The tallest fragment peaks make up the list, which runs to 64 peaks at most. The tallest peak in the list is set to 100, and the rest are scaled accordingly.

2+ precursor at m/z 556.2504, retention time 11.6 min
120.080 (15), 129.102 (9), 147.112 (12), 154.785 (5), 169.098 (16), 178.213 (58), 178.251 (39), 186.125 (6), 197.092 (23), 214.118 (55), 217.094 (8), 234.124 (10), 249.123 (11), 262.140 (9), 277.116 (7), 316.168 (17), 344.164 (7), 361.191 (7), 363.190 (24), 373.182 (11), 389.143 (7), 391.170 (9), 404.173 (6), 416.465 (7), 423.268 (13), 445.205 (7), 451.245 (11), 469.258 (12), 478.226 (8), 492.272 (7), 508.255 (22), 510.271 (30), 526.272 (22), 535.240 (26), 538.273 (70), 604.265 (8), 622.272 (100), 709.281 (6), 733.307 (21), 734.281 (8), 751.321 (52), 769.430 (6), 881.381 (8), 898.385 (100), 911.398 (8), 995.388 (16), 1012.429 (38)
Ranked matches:
- VNFESGDTDK: 99%
Chemical formula: C46H70N12O20
Calculated mass: 1110.4829 Da
Matched intensity: 56%
Cleavages seen: 9 of 9
Protein match: Uncharacterized protein (I4F81_010842, A0ACC3CDJ7)
Position in protein: 229-238
Measured neutral mass: 1110.486 Da
Matched peaks:
120.080 15 F immonium
129.102 9 y1-H2O
147.112 12 y1
154.785 5 none
169.098 16 none
178.213 58 none
178.251 39 none
186.125 6 a2
197.092 23 b2-NH3
214.118 55 b2
217.094 8 none
234.124 10 none
249.123 11 none
262.140 9 y2
277.116 7 none
316.168 17 none
344.164 7 b3-NH3
361.191 7 b3
363.190 24 y3
373.182 11 none
389.143 7 none
391.170 9 none
404.173 6 none
416.465 7 none
423.268 13 none
445.205 7 none
451.245 11 none
469.258 12 none
478.226 8 y4
492.272 7 none
508.255 22 none
510.271 30 none
526.272 22 none
535.240 26 y5
538.273 70 none
604.265 8 y6-H2O
622.272 100 y6
709.281 6 none
733.307 21 y7-H2O
734.281 8 y7-NH3
751.321 52 y7
769.430 6 none
881.381 8 none
898.385 100 y8
911.398 8 none
995.388 16 y9-NH3
1012.429 38 y9

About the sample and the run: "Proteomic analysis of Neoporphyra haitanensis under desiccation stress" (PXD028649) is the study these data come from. This one is from Pyropia haitanensis. Experimental condition: material: thalli; treatment: hydrated (control). Proteolysis was carried out with trypsin. The instrument in this experiment was Orbitrap Fusion Lumos; ions were fragmented by HCD.